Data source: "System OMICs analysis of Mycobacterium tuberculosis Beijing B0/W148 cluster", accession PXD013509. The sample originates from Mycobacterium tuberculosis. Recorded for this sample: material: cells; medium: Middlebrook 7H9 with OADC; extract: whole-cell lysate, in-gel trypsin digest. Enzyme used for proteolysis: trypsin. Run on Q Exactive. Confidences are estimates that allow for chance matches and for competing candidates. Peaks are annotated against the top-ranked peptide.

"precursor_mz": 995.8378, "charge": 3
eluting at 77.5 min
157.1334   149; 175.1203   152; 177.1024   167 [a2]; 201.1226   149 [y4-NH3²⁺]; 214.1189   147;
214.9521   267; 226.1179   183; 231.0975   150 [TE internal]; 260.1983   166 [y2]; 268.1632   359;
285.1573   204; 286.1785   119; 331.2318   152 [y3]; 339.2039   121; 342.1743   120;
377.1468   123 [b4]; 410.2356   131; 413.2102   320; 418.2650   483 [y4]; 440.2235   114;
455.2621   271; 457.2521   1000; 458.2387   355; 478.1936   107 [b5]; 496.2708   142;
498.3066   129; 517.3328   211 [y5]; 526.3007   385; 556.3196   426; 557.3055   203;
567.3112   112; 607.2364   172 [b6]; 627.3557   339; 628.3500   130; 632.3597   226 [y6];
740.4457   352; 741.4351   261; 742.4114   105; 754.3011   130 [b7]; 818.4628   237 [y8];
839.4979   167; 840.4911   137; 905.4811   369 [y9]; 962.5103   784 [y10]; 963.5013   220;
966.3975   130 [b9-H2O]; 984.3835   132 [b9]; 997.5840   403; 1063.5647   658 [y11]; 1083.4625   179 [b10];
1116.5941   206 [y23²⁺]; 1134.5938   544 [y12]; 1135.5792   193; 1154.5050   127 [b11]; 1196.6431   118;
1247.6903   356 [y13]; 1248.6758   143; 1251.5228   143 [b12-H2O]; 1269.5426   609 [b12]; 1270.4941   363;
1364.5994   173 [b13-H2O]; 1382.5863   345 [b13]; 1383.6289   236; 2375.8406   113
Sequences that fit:
* GFGDTEFTEVADIIATALATGSSVDVSALK, firm
Mods: none
Molecular formula: C131H209N31O48
Precursor error: +1.7 ppm
Protein: Serine hydroxymethyltransferase 1 (glyA1, P9WGI9)
Precursor neutral mass: 2984.492 Da
Residues the ladder does not order: G1-D4, T8-E9, I14-A17, S23-V24, L29-K30
Further peaks fit a co-eluting peptide: AAAAAGIPFSLSTLATC[+57.0215]AIEDLVIAVPQGR, charge 3, m/z 995.20; its peaks: y1 175.1203, b3 214.1189, b4 285.1573, b6 413.2102, y4 457.2521, b7 526.3007, y5 556.3196, y6 627.3557